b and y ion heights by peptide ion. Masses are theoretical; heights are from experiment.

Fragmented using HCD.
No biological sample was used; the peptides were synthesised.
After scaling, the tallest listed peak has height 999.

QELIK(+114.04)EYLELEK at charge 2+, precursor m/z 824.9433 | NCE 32
923.472=999 y7
1165.610=999 y8
794.429=410 y6
147.113=380 y1
258.108=380 b2
371.193=320 b3
518.282=320 y4
1278.694=320 y9
1391.778=310 y10
389.239=290 y3
631.366=210 y5
276.155=180 y2
639.851=180 y9^2

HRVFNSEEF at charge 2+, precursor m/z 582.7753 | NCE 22
500.236=999 b8^2
870.422=230 b7
435.714=180 b7^2
999.464=150 b8
166.086=100 y1
654.347=60 b5
295.129=50 y2
540.304=50 b4
294.167=40 b2
741.379=30 b6
371.193=20 b6^2
393.236=20 b3
1027.484=20 y8
511.203=10 y4

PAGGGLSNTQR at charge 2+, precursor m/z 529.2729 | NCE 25
889.449=999 y9
169.097=539 b2
960.486=400 y10
605.300=360 y5
832.427=190 y8
453.246=160 b6
175.119=150 y1
775.406=140 y7
226.119=90 b3
518.268=80 y4
718.384=80 y6
480.746=70 y10^2
445.228=60 y9^2
283.140=50 b4

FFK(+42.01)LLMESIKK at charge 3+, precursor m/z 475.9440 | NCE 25
566.344=999 y9^2
639.878=709 y10^2
604.366=559 y5
578.334=450 b4
735.407=420 y6
691.418=400 b5
465.250=380 b3
475.324=350 y4
481.291=210 y8^2
368.207=200 y6^2
848.491=160 y7
295.144=120 b2
822.458=100 b6
147.113=80 y1
238.166=70 y4^2
275.208=70 y2
302.687=70 y5^2
424.749=70 y7^2
388.292=60 y3
961.575=60 y8
346.213=20 b5^2

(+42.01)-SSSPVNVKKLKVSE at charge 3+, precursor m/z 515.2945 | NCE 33
620.885=999 y11^2
664.401=240 y12^2
707.917=190 y13^2
235.092=160 y2
522.824=150 y9^2
572.358=130 y10^2
703.435=110 y6
831.530=100 y7
148.060=80 y1
462.256=70 y4
575.340=70 y5
1044.641=60 y9
217.082=40 b2
334.161=30 y3
698.912=30 b13^2
930.598=30 y8
352.221=20 y6^2
416.269=20 y7^2
465.803=20 y8^2
655.396=20 b12^2
1143.710=10 y10

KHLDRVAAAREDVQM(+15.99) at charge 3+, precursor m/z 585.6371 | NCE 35
166.053=999 y1
681.865=470 b12^2
813.904=420 y14^2
745.375=380 y13^2
795.429=340 b14^2
731.400=310 b13^2
266.161=150 b2
294.112=90 y2
631.320=70 y11^2
688.833=70 y12^2
410.743=50 b7^2
494.272=50 b4
325.690=40 b5^2
379.245=40 b3
375.224=20 b6^2
393.180=20 y3
446.262=20 b8^2
481.780=20 b9^2
559.831=20 b10^2
624.352=10 b11^2
935.425=10 y8

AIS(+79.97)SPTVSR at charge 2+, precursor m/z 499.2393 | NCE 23
813.350=999 y7
559.320=689 y5
185.128=420 b2
646.352=270 y6
352.127=170 b3
463.721=130 y8^2
262.151=120 y2
462.267=50 y4
175.119=40 y1
280.164=30 y5^2
361.219=30 y3
439.159=20 b4
407.179=10 y7^2

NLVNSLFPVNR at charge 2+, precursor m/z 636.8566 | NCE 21
946.510=999 y8
485.283=819 y4
632.352=709 y5
327.203=609 b3
228.134=569 b2
1045.579=430 y9
832.468=260 y7
745.436=200 y6
788.430=170 b7
641.362=150 b6
523.293=140 y9^2
441.246=110 b4
528.278=110 b5
289.162=50 y2
175.119=30 y1
579.835=20 y10^2
388.230=10 y3
473.759=10 y8^2

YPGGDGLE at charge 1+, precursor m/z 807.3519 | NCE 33
644.289=999 y7
490.193=270 b5
261.123=190 b2
660.299=190 b7
547.215=120 b6
375.166=100 b4
318.145=80 b3
148.060=30 y1
261.145=30 y2

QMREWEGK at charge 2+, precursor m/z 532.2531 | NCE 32
204.134=999 y2
860.372=779 b6
147.113=539 y1
917.393=370 b7
731.329=200 b5
545.250=180 b4
459.200=120 b7^2
804.400=120 y6
333.177=60 y3
416.207=40 b3
519.256=40 y4

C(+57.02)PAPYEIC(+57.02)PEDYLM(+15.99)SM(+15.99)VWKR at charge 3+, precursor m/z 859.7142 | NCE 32
329.128=999 b3
258.091=180 b2
831.371=160 b7
175.119=150 y1
991.401=150 b8
489.293=130 y3
793.871=130 y12^2
1125.007=130 y17^2
873.886=120 y13^2
718.286=110 b6
822.429=110 y6
969.464=100 y7
303.214=90 y2
588.362=60 y4
930.428=60 y14^2
1082.549=60 y8
994.949=50 y15^2
1245.612=50 y9
1586.734=50 y12
623.310=40 y9^2
1332.524=40 b11
426.181=20 b4
541.778=20 y8^2
589.244=20 b5
1076.481=20 y16^2
1160.526=20 y18^2

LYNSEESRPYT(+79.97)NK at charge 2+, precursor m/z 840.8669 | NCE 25
979.448=999 b8
702.286=480 y5
823.347=440 b7
261.156=430 y2
702.793=400 y11^2
1239.564=290 b10
277.155=240 b2
391.198=190 b3
784.325=140 y12^2
945.419=140 y7
1290.536=140 y10
147.113=120 y1
478.230=100 b4
607.272=90 b5
1074.462=90 y8
1203.504=90 y9
1404.579=90 y11
1534.621=80 b12
442.170=70 y3
736.315=70 b6
767.814=70 b12^2

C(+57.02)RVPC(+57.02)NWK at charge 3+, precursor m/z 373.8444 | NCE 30
416.207=999 b3
317.139=966 b2
147.113=720 y1
607.266=328 y4
447.235=295 y3
333.192=279 y2
704.318=229 y5
352.663=197 y5^2
159.073=115 b2^2
513.260=115 b4
480.248=82 y7^2
208.607=49 b3^2
673.291=49 b5
257.134=16 b4^2
787.334=16 b6